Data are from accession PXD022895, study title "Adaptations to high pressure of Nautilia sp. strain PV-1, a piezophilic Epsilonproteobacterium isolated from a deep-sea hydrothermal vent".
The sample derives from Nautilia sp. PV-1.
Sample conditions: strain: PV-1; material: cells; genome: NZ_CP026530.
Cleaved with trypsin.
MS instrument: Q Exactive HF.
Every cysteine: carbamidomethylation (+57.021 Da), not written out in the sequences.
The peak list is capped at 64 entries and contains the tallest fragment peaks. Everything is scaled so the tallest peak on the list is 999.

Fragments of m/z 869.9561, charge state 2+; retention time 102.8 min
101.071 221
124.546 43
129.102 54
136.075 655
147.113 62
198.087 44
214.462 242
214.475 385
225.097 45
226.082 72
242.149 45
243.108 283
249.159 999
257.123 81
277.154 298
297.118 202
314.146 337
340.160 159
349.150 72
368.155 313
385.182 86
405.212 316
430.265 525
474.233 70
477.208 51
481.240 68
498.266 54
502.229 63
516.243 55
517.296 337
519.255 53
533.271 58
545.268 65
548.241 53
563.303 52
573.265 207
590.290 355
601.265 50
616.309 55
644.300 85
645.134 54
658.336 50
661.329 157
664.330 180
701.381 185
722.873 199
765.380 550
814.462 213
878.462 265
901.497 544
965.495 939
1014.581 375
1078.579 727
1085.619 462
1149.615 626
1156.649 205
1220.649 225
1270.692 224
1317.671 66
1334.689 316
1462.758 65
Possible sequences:
1. YIQNAALSLTM[Oxidation]SPSVK - 0.99
Calculated mass: 1737.8971 Da | Precursor mass error: +0.3 ppm | Backbone bonds with an ion: 12 of 15 | Stretches of unproven order: Y1-I2, P13-V15
Ion assignments: y(1)+ = 147.113, y(4)+ = 430.265, y(5)+ = 517.296, y(6)+ = 664.330, y(7)+ = 765.380, y(8)+ = 878.462, y(9)+ = 965.495, y(10)+ = 1078.579, y(11)+ = 1149.615, y(12)+ = 1220.649, y(13)+ = 1334.689, y(14)+ = 1462.758, b(2)+ = 277.154, b(3)+ = 405.212, b(4)+ = 519.255, b(5)+ = 590.290, b(6)+ = 661.329, y(1)-H2O+ = 129.102, y(7)-CH4SO+ = 701.381, y(8)-CH4SO+ = 814.462, y(9)-CH4SO+ = 901.497, y(10)-CH4SO+ = 1014.581, y(11)-CH4SO+ = 1085.619, y(12)-CH4SO+ = 1156.649, y(13)-CH4SO+ = 1270.692, y(13)-NH3+ = 1317.671, y(14)-H2O++ = 722.873, b(4)-NH3+ = 502.229, b(5)-NH3+ = 573.265, b(6)-NH3+ = 644.300, a(2)+ = 249.159, internal IQ = 242.149, internal QN = 243.108, internal NAA = 257.123, internal QNA = 314.146, internal QNAA = 385.182, immonium Q = 101.071, immonium Y = 136.075